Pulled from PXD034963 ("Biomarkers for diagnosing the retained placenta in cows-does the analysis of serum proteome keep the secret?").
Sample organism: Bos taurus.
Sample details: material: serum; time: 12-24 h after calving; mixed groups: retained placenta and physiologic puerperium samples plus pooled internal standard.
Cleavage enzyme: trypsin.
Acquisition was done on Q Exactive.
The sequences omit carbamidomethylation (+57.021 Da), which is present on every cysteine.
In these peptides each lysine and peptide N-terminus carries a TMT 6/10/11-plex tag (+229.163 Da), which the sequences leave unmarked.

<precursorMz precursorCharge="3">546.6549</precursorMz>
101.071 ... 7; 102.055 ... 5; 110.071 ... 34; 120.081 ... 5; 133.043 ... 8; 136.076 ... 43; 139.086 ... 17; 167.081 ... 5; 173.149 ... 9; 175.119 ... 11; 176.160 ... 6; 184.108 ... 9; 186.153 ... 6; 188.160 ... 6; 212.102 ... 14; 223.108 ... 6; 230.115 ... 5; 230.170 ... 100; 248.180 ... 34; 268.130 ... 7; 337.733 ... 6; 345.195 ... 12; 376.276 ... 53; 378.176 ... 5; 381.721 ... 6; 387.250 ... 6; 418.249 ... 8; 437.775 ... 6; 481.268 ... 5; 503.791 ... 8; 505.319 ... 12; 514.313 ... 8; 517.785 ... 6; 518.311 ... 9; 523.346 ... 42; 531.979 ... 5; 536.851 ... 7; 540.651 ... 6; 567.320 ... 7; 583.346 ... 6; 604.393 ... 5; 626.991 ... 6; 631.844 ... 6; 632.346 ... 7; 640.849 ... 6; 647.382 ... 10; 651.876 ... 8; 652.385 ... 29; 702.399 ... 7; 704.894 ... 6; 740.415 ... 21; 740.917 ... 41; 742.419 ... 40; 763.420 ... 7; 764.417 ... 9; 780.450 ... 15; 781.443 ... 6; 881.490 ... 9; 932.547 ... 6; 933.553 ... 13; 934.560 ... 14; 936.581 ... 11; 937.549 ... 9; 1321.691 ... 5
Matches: {"DKATCVEK": "firm"}
Chemical formula: C62[13C]12H127N14[15N]3O21S
Calculated mass: 1636.9427 Da
Backbone bonds with an ion: 6 of 7
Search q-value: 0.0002
Protein: Serotransferrin (TF, Q29443)
Organism: Bos taurus
Residues the ladder does not order: K2-A3
Matched peaks:
102.055  imm(E)
133.043  imm(C(cam))
230.170  cleaved tag
345.195  b1
376.276  y1
387.250  b3++
437.775  b4++
505.319  y2
517.785  b5++
540.651  p-H2O+++
567.320  b6++
604.393  y3
631.844  b7++
632.346  b7++ M+1
647.382  y7++
764.417  y4